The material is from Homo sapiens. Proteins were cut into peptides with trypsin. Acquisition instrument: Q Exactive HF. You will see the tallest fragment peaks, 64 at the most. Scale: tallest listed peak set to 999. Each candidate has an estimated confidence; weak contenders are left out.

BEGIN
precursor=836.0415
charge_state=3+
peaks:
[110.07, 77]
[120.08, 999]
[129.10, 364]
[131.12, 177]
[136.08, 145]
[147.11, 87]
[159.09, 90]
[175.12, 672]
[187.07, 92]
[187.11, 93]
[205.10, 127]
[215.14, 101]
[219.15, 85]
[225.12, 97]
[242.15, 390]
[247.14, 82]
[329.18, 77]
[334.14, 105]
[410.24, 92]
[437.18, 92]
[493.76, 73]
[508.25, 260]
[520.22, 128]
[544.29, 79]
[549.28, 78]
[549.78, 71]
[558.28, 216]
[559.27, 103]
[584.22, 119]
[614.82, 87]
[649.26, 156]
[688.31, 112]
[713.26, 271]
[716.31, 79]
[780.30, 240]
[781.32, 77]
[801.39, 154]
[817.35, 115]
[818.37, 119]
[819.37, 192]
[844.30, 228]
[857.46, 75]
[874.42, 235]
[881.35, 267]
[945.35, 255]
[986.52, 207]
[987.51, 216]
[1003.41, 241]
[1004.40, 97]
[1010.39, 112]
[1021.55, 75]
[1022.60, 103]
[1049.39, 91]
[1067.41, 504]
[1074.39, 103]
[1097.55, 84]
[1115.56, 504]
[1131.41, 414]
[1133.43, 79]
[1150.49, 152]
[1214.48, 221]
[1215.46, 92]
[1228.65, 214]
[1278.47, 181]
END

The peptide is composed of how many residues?
Residues: 21.

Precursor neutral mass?
2505.103 Da, obtained as 3 × (m/z − 1.00728).

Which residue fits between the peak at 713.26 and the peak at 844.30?
The distance between the peaks is 131.04, which fits the residue mass of methionine (M), 131.04.

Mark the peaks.
175.12 -> y1, 437.18 -> y3, 584.22 -> y4, 713.26 -> y5, 844.30 -> y6, 945.35 -> y7, 1074.39 -> y8, 1131.41 -> y9, 1278.47 -> y10, 242.15 -> b2, 329.18 -> b3, 986.52 -> b9, 493.76 -> b9(2+), 1115.56 -> b10, 558.28 -> b10(2+), 1228.65 -> b11, 614.82 -> b11(2+), 520.22 -> y4-64, 649.26 -> y5-64, 780.30 -> y6-64, 881.35 -> y7-64, 1010.39 -> y8-64, 1067.41 -> y9-64, 225.12 -> b2-17, 410.24 -> b4-18, 1097.55 -> b10-18, 549.28 -> b10-18(2+), 549.78 -> b10-17(2+), 187.07 -> internal-GE, 187.11 -> internal-SV, 205.10 -> internal-FG, 334.14 -> internal-FGE, 120.08 -> immonium F

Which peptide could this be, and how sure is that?
IQSVKTEAEELFGETMEM[Oxidation]M[Oxidation]DR
Confidence: near certain

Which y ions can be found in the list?
y1, y3, y4, y5, y6, y7, y8, y9 and y10.